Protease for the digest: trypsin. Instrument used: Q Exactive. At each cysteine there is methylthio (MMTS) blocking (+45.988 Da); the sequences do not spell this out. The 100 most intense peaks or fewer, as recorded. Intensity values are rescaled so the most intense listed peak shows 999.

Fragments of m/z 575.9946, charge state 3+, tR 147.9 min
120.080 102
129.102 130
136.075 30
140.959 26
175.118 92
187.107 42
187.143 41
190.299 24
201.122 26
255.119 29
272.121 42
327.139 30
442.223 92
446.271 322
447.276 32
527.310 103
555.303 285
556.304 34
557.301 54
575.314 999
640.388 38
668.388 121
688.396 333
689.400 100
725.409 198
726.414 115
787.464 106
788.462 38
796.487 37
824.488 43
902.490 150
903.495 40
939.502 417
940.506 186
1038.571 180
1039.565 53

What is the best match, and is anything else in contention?
RGPMIIGVDVLEGTLR 0.99

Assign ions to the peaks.
y(1) at 175.118; internal GVD at 272.121; b(4) at 442.223; y(4) at 446.271; y(4) M+1 at 447.276; a(5) at 527.310; b(5) at 555.303; b(5) M+1 at 556.304; y(5)-H2O at 557.301; b(6) at 668.388; y(6) at 688.396; y(6) M+1 at 689.400; b(7) at 725.409; b(7) M+1 at 726.414; y(7) at 787.464; y(7) M+1 at 788.462; y(8) at 902.490; y(8) M+1 at 903.495; b(9) at 939.502; b(9) M+1 at 940.506; b(10) at 1038.571